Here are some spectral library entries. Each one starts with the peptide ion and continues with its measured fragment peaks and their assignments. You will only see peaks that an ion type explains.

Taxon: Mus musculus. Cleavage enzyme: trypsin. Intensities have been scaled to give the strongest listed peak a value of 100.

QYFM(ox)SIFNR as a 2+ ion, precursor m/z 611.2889
101.071 : 7% a1
104.053 : 30% imm M
120.081 : 100% imm F
136.076 : 62% imm Y
158.092 : 12% y1-NH3
175.119 : 38% y1
264.134 : 22% a2
272.134 : 4% y2-NH3
274.119 : 17% b2-H2O
289.162 : 9% y2
292.129 : 7% b2
419.202 : 4% y3-NH3
421.190 : 4% b3-H2O
422.170 : 15% b3-NH3
436.229 : 25% y3
549.317 : 12% y4
602.283 : 25% parent-H2O^2
618.339 : 8% y5-H2O
636.348 : 44% y5
719.382 : 24% y6-CH4SO
783.379 : 14% y6
866.450 : 42% y7-CH4SO
930.451 : 16% y7
1029.521 : 5% y8-CH4SO
Conf.: secure

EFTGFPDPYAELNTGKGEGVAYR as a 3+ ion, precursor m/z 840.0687
102.055 : 12% a1
120.081 : 62% imm F
136.075 : 42% imm Y
159.076 : 14% internal TG
175.119 : 29% y1
185.092 : 7% internal PD-CO
213.087 : 18% internal PD
216.097 : 7% internal NT
233.127 : 11% internal PY-CO
245.128 : 8% internal FP
249.123 : 39% a2
259.107 : 10% b2-H2O
261.123 : 14% internal PY
277.118 : 11% b2
306.145 : 10% internal FTG
332.160 : 9% internal PYA
360.154 : 17% b3-H2O
409.222 : 8% y3
417.177 : 18% b4-H2O
435.189 : 7% b4
461.203 : 14% internal PYAE
473.204 : 6% internal PDPY
565.307 : 7% y5
673.283 : 6% internal PDPYAE
694.358 : 9% y6
732.879 : 13% y14^2
751.374 : 26% y7
814.414 : 7% y15^2
853.926 : 11% y16-H2O^2
854.421 : 13% y16-NH3^2
862.934 : 100% y16^2
920.440 : 11% y17^2
936.477 : 21% y9
960.452 : 18% y18-NH3^2
968.974 : 76% y18^2
1037.529 : 18% y10
1042.506 : 8% y19^2
1151.586 : 25% y11
1264.649 : 23% y12
1393.695 : 17% y13
1464.738 : 19% y14
Conf.: secure